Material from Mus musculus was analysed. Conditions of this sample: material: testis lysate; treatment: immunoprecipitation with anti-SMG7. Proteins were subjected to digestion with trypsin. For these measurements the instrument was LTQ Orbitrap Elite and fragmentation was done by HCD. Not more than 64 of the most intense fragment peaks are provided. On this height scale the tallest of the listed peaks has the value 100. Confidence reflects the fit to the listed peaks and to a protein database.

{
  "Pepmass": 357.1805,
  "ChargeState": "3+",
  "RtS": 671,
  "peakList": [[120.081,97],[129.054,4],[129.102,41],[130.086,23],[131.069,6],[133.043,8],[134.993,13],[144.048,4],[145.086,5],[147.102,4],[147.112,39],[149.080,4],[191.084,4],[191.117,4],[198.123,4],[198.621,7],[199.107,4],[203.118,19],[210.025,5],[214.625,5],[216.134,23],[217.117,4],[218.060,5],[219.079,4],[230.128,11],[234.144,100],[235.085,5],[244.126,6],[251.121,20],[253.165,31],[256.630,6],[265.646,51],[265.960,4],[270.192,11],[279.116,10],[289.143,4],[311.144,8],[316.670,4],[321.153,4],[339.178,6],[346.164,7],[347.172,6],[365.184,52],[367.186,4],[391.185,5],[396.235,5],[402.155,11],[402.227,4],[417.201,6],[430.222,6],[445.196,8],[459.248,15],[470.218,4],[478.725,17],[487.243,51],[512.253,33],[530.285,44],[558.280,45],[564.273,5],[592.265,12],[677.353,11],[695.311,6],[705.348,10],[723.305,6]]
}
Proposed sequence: IRC[Carbamidomethyl]GAFMSK
Confidence in the match: 0.99
Chemical formula: C45H76N14O12S2
Share of listed intensity explained: 75%
Bond coverage: 8 of 8
Protein's organism: Mus musculus
Precursor neutral mass: 1068.520 Da
Order not shown by the fragments: none
Labelled peaks:
y1 147.11
y2 234.14
y3 365.18
y4 512.25
y4++ 256.63
y8++ 478.73
b2 270.19
b3 430.22
b4 487.24
b4++ 244.13
b5 558.28
b6 705.35
y1-H2O 129.10
y1-NH3 130.09
y2-H2O 216.13
y2-NH3 217.12
y3-H2O 347.17
b2-NH3 253.17
b4-NH3 470.22
a3 402.23
a4 459.25
a5 530.29
a6 677.35
internal MS-CO 191.08
internal C[Carbamidomethyl]G 218.06
internal MS 219.08
internal FM-CO 251.12
internal FM 279.12
internal RC[Carbamidomethyl]GA 445.20
immonium F 120.08
immonium C(cam) 133.04